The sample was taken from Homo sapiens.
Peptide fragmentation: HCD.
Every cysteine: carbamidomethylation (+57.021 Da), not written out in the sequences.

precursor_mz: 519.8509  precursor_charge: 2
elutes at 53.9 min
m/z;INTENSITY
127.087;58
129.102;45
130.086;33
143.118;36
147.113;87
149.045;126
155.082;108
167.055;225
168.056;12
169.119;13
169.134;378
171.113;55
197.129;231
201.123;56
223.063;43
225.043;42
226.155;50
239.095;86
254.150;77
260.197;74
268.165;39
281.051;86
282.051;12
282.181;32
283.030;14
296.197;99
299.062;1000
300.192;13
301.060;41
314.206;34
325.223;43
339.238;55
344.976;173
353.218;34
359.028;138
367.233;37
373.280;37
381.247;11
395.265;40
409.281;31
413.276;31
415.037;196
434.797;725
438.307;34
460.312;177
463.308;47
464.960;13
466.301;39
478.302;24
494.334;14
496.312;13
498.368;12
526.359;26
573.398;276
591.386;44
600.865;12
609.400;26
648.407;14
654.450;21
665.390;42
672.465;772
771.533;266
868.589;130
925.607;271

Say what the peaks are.
mz,ion
147.11,y1 +K
260.20,y2 +L
373.28,y3 +L
460.31,y4 +S
573.40,y5 +L
672.47,y6 +V
771.53,y7 +V
868.59,y8 +P
434.80,y8(2+)
925.61,y9 +G
463.31,y9(2+)
171.11,b2 +LG
268.17,b3 +P
367.23,b4 +V
466.30,b5 +V
129.10,y1-H2O
130.09,y1-NH3
654.45,y6-H2O
648.41,b7-H2O
143.12,a2
339.24,a4
438.31,a5
127.09,int GP-CO
155.08,int GP
169.13,int PV-CO
197.13,int PV
201.12,int LS
254.15,int GPV
282.18,int VLS-H2O
296.20,int PVV
300.19,int VLS
314.21,int LSL
353.22,int GPVV
409.28,int PVVL
413.28,int VLSL
496.31,int PVVLS
609.40,int PVVLSL

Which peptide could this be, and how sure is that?
LGPVVLSLLK
Estimated confidence: 99%